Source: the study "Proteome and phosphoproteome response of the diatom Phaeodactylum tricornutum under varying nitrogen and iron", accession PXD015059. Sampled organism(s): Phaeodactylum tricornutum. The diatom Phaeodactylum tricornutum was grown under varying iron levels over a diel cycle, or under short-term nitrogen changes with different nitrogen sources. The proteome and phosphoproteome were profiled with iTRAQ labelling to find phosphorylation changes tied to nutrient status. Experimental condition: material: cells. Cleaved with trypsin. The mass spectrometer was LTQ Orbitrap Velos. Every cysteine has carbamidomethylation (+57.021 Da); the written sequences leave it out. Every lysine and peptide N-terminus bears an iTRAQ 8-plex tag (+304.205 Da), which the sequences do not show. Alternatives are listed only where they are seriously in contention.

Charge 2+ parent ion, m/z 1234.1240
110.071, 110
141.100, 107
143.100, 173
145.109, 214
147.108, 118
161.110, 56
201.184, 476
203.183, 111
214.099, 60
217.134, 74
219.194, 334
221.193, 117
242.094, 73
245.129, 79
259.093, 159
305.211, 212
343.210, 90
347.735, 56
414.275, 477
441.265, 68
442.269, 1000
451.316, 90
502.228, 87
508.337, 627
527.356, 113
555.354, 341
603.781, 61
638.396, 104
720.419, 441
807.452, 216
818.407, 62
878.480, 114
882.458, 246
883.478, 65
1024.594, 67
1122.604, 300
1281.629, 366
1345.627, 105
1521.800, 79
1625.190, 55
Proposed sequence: HLM(ox)EDGLGGDPFASPDGK (99%)
Mods: oxidation on M3
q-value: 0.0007
Precursor neutral mass: 2466.233 Da
Peak labels: y1 +K (451.316), y2 +G (508.337), y4 +PD (720.419), y5 +S (807.452), y6 +A (878.480), y8 +PF (1122.604), b1 +H (442.269), b2 +L (555.354), b10 (1345.627), b5-CH4SO (882.458), b10-CH4SO (1281.629), a1 (414.275), a2 (527.356), internal-PF-CO (217.134), internal-PF (245.129), immonium H (110.071), whole tag (305.211)